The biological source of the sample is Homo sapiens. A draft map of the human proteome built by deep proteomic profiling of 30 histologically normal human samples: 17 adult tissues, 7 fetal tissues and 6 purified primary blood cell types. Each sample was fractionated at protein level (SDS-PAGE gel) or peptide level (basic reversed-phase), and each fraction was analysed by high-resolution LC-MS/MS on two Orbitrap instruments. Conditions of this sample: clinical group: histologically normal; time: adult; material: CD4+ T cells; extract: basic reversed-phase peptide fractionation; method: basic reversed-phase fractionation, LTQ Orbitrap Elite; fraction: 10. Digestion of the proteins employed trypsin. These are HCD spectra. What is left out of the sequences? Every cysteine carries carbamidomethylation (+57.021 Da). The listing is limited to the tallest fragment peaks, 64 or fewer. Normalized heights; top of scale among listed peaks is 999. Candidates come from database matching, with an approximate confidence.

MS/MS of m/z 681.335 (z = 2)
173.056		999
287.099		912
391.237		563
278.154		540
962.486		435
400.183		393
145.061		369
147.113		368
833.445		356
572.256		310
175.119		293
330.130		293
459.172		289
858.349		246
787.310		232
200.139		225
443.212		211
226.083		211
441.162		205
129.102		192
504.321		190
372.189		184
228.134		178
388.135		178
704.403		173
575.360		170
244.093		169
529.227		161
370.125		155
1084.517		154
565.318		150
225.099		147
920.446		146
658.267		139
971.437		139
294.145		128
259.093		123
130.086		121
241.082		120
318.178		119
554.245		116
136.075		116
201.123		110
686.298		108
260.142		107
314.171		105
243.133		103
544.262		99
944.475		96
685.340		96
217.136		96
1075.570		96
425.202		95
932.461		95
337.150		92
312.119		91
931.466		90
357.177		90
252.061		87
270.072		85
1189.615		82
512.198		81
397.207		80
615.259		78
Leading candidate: (carb)-ENLEEEAIIMK
Confidence in the match: 99%
Also possible: n/a
Mods: carbamylation on the N-terminus
Chemical formula: C57H96N14O22S
Monoisotopic mass: 1360.6544 Da
Bond coverage: 10 of 10
Taxon: Homo sapiens
Ion assignments:
173.056		999 <b1>
287.099		912 <b2>
391.237		563 <y3>
278.154		540 <y2>
962.486		435 <y8>
400.183		393 <b3>
145.061		369 <a1>
147.113		368 <y1>
833.445		356 <y7>
572.256		310 <?>
175.119		293 <?>
330.130		293 <internal EEA>
459.172		289 <internal EEEA>
858.349		246 <b7>
787.310		232 <b6>
200.139		225 <internal NL-CO>
443.212		211 <internal EEAI>
226.083		211 <?>
441.162		205 <?>
129.102		192 <y1-H2O>
504.321		190 <y4>
372.189		184 <a3>
228.134		178 <internal NL>
388.135		178 <internal EEE>
704.403		173 <y6>
575.360		170 <y5>
244.093		169 <?>
529.227		161 <b4>
370.125		155 <internal EEE-H2O>
1084.517		154 <b9>
565.318		150 <?>
225.099		147 <?>
920.446		146 <?>
658.267		139 <b5>
971.437		139 <b8>
294.145		128 <?>
259.093		123 <internal EE>
130.086		121 <y1-NH3>
241.082		120 <internal EE-H2O>
318.178		119 <?>
554.245		116 <?>
136.075		116 <?>
201.123		110 <?>
686.298		108 <?>
260.142		107 <y2-H2O>
314.171		105 <internal EAI>
243.133		103 <internal LE>
544.262		99 <?>
944.475		96 <y8-H2O>
685.340		96 <?>
217.136		96 <?>
1075.570		96 <y9>
425.202		95 <?>
932.461		95 <?>
337.150		92 <?>
312.119		91 <internal EEA-H2O>
931.466		90 <?>
357.177		90 <internal NLE>
252.061		87 <?>
270.072		85 <b2-NH3>
1189.615		82 <y10>
512.198		81 <b4-NH3>
397.207		80 <?>
615.259		78 <?>